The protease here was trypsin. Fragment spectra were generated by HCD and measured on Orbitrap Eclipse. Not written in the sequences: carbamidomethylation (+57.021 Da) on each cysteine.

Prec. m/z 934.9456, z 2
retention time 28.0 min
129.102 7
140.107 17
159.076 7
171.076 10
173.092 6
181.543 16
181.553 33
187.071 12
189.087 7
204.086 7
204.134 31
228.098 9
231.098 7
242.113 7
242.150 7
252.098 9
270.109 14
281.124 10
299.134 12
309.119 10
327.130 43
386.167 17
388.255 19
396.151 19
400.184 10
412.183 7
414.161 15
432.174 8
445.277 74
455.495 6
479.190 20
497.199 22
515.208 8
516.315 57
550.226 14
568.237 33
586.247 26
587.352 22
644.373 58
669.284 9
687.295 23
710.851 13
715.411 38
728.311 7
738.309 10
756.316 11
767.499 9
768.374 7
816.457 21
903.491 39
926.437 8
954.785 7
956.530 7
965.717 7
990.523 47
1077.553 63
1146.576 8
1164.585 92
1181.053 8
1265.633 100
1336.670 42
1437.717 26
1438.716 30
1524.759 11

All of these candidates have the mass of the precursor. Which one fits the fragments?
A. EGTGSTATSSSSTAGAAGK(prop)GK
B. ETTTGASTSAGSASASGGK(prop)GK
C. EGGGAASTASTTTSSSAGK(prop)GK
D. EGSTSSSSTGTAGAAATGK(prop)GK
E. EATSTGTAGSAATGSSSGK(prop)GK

A. Totals of matched b and y ions: 18 for A, 4 for B, 5 for C, 5 for D and 3 for E.

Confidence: good
Peak identities:
m/z 129.10: y1-H2O
m/z 159.08: a2
m/z 171.08: int(ST-H2O)
m/z 173.09: int(TA)
m/z 187.07: b2
m/z 189.09: int(ST)
m/z 204.13: y2
m/z 242.15: int(GK(prop))
m/z 270.11: b3-H2O
m/z 327.13: b4-H2O
m/z 388.26: y3
m/z 414.16: b5-H2O
m/z 432.17: b5
m/z 445.28: y4
m/z 515.21: b6-H2O
m/z 516.32: y5
m/z 586.25: b7-H2O
m/z 587.35: y6
m/z 644.37: y7
m/z 687.30: b8-H2O
m/z 710.85: y16-NH3++
m/z 715.41: y8
m/z 816.46: y9
m/z 903.49: y10
m/z 926.44: p-NH3++
m/z 990.52: y11
m/z 1077.55: y12
m/z 1146.58: y13-H2O
m/z 1164.59: y13
m/z 1265.63: y14
m/z 1336.67: y15
m/z 1437.72: y16
m/z 1438.72: y16 iso1
m/z 1524.76: y17